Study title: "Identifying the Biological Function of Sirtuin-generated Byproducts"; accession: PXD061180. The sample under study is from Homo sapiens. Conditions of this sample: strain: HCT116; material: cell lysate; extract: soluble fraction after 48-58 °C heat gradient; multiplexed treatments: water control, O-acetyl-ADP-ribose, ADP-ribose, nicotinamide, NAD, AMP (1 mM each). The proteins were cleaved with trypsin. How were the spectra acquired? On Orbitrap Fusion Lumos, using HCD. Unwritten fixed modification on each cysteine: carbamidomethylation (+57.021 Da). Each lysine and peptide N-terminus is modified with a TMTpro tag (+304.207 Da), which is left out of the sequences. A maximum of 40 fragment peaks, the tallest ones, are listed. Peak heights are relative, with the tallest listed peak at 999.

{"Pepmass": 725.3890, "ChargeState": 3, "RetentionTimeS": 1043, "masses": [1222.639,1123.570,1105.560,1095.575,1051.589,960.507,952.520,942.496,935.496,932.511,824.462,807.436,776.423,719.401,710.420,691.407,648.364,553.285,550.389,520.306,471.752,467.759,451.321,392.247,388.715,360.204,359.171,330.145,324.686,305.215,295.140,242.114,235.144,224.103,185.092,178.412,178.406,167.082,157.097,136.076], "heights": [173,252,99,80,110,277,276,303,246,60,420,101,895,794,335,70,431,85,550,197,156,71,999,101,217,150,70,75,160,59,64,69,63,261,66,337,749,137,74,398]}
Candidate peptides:
1. SQQAGPSYVQNCVK (prob. 99%)
Calculated mass: 2173.1447 Da
Mass error: +0.2 ppm
Backbone bonds with an ion: 12 of 13
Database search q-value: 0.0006
Protein: E3 ubiquitin-protein ligase Arkadia (RNF111, Q6ZNA4)
Residues: 97-110
Organism: Homo sapiens
Precursor neutral mass: 2173.145 Da
Order not shown by the fragments: P6-S7
Assigned peaks: 451.321 (y1+), 776.423 (b5+), 719.401 (b4+), 550.389 (y2+), 648.364 (b3+), 824.462 (y4+), 136.076 (Y immonium), 710.420 (y3+), 942.496 (b7-H2O+), 960.507 (b7+), 952.520 (y5+), 224.103 (internal-GPS-H2O), 1123.570 (b8+), 935.496 (y5-NH3+), 520.306 (b2+), 1222.639 (b9+), 167.082 (internal-PS-H2O), 1051.589 (y6+), 392.247 (b1+), 807.436 (y4-NH3+), 1105.560 (b8-H2O+), 1095.575 (a8+), 157.097 (internal-PS-CO), 691.407 (a4+), 242.114 (internal-GPS), 185.092 (internal-PS), 932.511 (a7+), 305.215 (whole tag)